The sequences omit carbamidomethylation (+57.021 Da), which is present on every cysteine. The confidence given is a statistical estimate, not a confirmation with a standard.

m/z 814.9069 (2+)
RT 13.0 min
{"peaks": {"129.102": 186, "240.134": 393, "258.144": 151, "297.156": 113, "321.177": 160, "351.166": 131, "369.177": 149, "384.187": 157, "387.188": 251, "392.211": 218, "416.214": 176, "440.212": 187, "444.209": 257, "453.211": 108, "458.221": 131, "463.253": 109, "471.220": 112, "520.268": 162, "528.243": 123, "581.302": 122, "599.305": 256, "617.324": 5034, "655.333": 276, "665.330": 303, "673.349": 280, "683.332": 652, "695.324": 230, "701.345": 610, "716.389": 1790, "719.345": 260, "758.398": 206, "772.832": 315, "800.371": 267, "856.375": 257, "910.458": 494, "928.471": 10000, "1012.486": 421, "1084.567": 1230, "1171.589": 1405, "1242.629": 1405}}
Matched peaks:
m/z 129.102: y1-H2O
m/z 240.134: b2-H2O
m/z 258.144: b2
m/z 297.156: int PGAA
m/z 321.177: y3
m/z 369.177: b3-H2O
m/z 384.187: int PGAAS
m/z 387.188: b3
m/z 392.211: y4
m/z 416.214: y9++
m/z 440.212: b4-H2O
m/z 458.221: b4
m/z 463.253: y5
m/z 471.220: int PGAASS
m/z 520.268: y6
m/z 599.305: y7-H2O
m/z 617.324: y7
m/z 673.349: a7
m/z 683.332: b7-H2O
m/z 701.345: b7
m/z 716.389: y8
m/z 910.458: y10-H2O
m/z 928.471: y10
m/z 1012.486: b10
m/z 1084.567: y12
m/z 1171.589: y13
m/z 1242.629: y14
Matches: {"EKEASGVPDVPGAASSK": 0.99}
PTMs: none
Chemical formula: C68H113N19O27
Monoisotopic mass: 1627.8053 Da
Intensity explained: 90%
Backbone bonds with an ion: 12 of 16
Order taken from the database: E1-K2, G6-V7, S15-K17

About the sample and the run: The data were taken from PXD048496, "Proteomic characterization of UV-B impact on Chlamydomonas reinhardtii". The sample was sourced from Chlamydomonas reinhardtii. Sample details: material: cells, membrane-enriched pellet; treatment: control (UV-B blocked); time: 16 h; medium: High Salt Medium. Peptides were generated by digestion with trypsin. The mass spectrometer was Q Exactive HF.